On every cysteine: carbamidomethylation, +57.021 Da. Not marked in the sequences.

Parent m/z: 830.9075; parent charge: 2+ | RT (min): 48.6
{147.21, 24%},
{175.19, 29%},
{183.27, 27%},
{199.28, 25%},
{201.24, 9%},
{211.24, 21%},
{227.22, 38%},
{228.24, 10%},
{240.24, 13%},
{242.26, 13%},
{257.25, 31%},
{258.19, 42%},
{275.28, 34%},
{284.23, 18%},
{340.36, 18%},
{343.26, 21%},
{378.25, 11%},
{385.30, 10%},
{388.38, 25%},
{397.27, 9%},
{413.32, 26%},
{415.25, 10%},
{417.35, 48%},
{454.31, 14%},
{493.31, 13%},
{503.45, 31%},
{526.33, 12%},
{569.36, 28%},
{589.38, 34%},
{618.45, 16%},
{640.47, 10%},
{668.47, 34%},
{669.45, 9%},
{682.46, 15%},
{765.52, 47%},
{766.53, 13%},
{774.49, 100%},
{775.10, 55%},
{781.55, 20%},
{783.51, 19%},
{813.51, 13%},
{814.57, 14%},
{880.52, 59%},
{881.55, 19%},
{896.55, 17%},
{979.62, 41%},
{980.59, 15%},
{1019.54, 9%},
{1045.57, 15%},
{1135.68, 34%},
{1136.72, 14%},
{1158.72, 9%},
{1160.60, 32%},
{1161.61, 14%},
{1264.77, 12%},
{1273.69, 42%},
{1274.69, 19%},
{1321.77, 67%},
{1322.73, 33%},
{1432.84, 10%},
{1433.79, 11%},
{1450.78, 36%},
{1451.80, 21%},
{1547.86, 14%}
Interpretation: IPEGEK[Formyl]VDFDDIQK
Confidence in the match: highly likely, 90%
Competing matches: none
Chemical formula: C73H113N17O27
Mass error: +0.8 ppm
Share of listed intensity explained: 59%
Cleavages seen: 13 of 13
Protein's organism: Homo sapiens
Measured neutral mass: 1659.800 Da
Residues the ladder does not order: none
Fragment assignments:
774.49,y13^2
1321.77,y11
880.52,y7
765.52,y6
1273.69,b11
979.62,y8
1450.78,y12
1135.68,y9
275.28,y2
1322.73,y11+i
257.25,y2-H2O
503.45,y4
183.27,a2
388.38,y3
147.21,y1
1451.80,y12+i
211.24,b2
781.55,b7
1274.69,b11+i
881.55,y7+i
340.36,b3
896.55,b8
618.45,y5
682.46,b6
980.59,y8+i
1547.86,y13
1136.72,y9+i
766.53,y6+i
1264.77,y10
526.33,b5
1433.79,y12-NH3
1432.84,y12-H2O
1158.72,b10
397.27,b4

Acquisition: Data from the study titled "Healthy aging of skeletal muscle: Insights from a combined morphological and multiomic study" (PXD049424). Taxonomy: Homo sapiens. Proteolysis: trypsin. Which instrument and fragmentation? Orbitrap Fusion Lumos and HCD. Fragment m/z values are accurate only to about 0.5.